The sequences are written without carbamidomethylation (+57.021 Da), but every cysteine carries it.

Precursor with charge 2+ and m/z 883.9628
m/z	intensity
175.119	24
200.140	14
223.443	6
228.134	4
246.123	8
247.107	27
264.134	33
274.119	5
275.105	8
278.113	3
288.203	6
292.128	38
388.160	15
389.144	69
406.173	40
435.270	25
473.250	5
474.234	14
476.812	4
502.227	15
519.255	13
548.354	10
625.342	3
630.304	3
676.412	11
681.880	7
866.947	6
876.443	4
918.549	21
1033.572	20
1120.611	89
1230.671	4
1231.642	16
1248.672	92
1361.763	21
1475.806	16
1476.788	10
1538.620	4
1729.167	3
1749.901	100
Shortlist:
  QYNIQSDNKQLFLR, very strong, 99%
Elemental formula: C78H123N23O24 | Mass error: -0.0 ppm | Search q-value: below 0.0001 | Observed mass: 1765.911 Da
Fragment annotation: 1248.672 y10 | 1120.611 y9 | 389.144 b3-NH3 | 406.173 b3 | 292.128 b2 | 264.134 a2 | 435.270 y3 | 175.119 y1 | 1361.763 y11 | 918.549 y7 | 1033.572 y8 | 1475.806 y12 | 1231.642 y10-NH3 | 388.160 b3-H2O | 502.227 b4-NH3 | 200.140 internal NI-CO | 519.255 b4 | 676.412 y5 | 548.354 y4 | 275.105 b2-NH3 | 288.203 y2 | 274.119 b2-H2O | 228.134 internal NI | 1230.671 y10-H2O | 278.113 internal YN

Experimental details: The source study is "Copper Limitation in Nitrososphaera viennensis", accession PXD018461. Sample organism: Nitrososphaera viennensis EN76. Sample details: strain: EN76; material: cells; treatment: copper limitation (TETA chelator); time: 13 days; extract: TRIzol protein extract. Digestion: trypsin. MS used: Q Exactive Plus. Note that fragments of known charge are reported as if singly charged.